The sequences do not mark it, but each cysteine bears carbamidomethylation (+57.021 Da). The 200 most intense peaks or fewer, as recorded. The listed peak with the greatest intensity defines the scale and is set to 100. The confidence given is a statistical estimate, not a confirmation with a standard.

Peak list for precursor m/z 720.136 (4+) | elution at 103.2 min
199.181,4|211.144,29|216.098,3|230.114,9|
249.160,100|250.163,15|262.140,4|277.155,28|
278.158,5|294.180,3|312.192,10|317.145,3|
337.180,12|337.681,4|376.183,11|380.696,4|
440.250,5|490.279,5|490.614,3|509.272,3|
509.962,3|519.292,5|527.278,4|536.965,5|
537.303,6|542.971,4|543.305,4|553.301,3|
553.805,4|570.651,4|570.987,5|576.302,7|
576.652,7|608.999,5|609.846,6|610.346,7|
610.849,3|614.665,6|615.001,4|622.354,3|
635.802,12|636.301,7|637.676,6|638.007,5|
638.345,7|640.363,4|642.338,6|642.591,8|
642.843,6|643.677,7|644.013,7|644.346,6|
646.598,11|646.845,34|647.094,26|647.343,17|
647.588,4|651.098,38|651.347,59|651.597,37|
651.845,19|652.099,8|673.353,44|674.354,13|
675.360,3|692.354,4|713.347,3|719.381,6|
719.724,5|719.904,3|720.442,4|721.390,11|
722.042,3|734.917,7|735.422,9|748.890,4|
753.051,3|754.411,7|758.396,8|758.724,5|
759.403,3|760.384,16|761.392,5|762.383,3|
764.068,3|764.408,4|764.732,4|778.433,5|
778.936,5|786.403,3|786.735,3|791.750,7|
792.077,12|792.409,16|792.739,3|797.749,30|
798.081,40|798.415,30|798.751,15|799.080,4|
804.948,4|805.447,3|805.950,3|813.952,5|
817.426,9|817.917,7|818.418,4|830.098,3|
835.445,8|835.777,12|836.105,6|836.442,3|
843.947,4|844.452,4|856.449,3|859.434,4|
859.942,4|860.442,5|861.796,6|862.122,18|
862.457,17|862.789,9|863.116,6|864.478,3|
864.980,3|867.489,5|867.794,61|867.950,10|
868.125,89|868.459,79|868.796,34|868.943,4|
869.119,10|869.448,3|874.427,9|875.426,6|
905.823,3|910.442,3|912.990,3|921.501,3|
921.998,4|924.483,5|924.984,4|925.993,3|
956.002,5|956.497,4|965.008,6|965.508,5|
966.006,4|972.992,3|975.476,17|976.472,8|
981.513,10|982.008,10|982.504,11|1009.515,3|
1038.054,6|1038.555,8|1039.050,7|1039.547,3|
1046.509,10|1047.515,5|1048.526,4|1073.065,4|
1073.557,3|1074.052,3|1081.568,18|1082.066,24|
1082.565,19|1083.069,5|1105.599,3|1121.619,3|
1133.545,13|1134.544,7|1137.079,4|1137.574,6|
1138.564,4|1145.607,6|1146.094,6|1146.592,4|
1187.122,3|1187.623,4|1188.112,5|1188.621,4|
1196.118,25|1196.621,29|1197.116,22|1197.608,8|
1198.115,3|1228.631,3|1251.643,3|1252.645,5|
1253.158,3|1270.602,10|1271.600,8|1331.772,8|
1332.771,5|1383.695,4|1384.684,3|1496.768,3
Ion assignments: 262.140 = y2 +DK, 376.183 = y3 +N, 576.302 = y5 +SI, 673.353 = y6 +P, 337.180 = y6++, 760.384 = y7 +S, 380.696 = y7++, 874.427 = y8 +N, 975.476 = y9 +T, 1046.509 = y10 +A, 1133.545 = y11 +S, 1270.602 = y12 +H, 635.802 = y12++, 1383.695 = y13 +I, 692.354 = y13++, 1496.768 = y14 +L, 748.890 = y14++, 817.426 = y15++ +H, 867.950 = y16++ +T, 924.483 = y17++ +I, 981.513 = y18++ +N, 1038.054 = y19++ +L, 1081.568 = y20++ +S, 1145.607 = y21++ +Q, 764.068 = y21+++, 1196.118 = y22++ +T, 797.749 = y22+++, 835.445 = y23+++ +I, 867.794 = y24+++ +P, 651.098 = y24++++, 277.155 = b2 +YL, 859.434 = y16-NH3++, 972.992 = y18-NH3++, 1073.065 = y20-NH3++, 1137.079 = y21-NH3++, 1187.122 = y22-H2O++, 786.403 = b7-NH3, 864.478 = b15-NH3++, 249.160 = a2, 211.144 = LP internal, 216.098 = QS internal, 230.114 = TQ internal, 294.180 = PIT-H2O internal, 312.192 = PIT internal, 317.145 = TQS internal, 440.250 = PITQ internal, 640.363 = PITQSL internal, 250.163 = a2 isotope, 278.158 = b2 isotope, 337.681 = y6++ isotope, 636.301 = y12++ isotope, 651.347 = y24++++ isotope, 651.597 = y24++++ 2nd isotope, 651.845 = y24++++ 3rd isotope, 674.354 = y6 isotope, 675.360 = y6 2nd isotope, 761.392 = y7 isotope, 764.408 = y21+++ isotope, 798.081 = y22+++ isotope, 798.415 = y22+++ 2nd isotope, 798.751 = y22+++ 3rd isotope, 835.777 = y23+++ isotope, 836.105 = y23+++ 2nd isotope, 836.442 = y23+++ 3rd isotope, 859.942 = y16-NH3++ isotope, 860.442 = y16-NH3++ 2nd isotope, 864.980 = b15-NH3++ isotope, 868.125 = y24+++ isotope, 868.459 = y24+++ 2nd isotope, 868.796 = y24+++ 3rd isotope, 875.426 = y8 isotope, 924.984 = y17++ isotope, 976.472 = y9 isotope, 982.008 = y18++ isotope, 982.504 = y18++ 2nd isotope, 1038.555 = y19++ isotope, 1039.050 = y19++ 2nd isotope, 1039.547 = y19++ 3rd isotope, 1047.515 = y10 isotope, 1048.526 = y10 2nd isotope, 1073.557 = y20-NH3++ isotope, 1074.052 = y20-NH3++ 2nd isotope, 1082.066 = y20++ isotope, 1082.565 = y20++ 2nd isotope, 1083.069 = y20++ 3rd isotope, 1134.544 = y11 isotope, 1137.574 = y21-NH3++ isotope, 1187.623 = y22-H2O++ isotope, 1196.621 = y22++ isotope, 1197.116 = y22++ 2nd isotope, 1197.608 = y22++ 3rd isotope, 1271.600 = y12 isotope
Proposed peptide: YLPITQSLNITHLIHSATNSPSINDK - secure, 99%
Modifications: none; Molecular formula: C127H205N35O41; Theoretical neutral mass: 2876.5032 Da; Intensity explained: 68%; Backbone bonds with an ion: 22 of 25; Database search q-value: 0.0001; Source protein: Enhancer of mRNA-decapping protein 3 (EDC3, P39998); Organism: Saccharomyces cerevisiae; Measured neutral mass: 2876.515 Da

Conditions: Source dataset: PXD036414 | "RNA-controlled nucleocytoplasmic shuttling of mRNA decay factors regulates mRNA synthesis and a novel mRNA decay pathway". Sample origin: Saccharomyces cerevisiae. The sample: treatment: anti-FLAG pull-down (bait Xrn1-FLAG); extract: SDS-PAGE in-gel tryptic digest. Proteolysis was carried out with trypsin. The peptide ions were fragmented by HCD; the mass spectrometer was Q Exactive.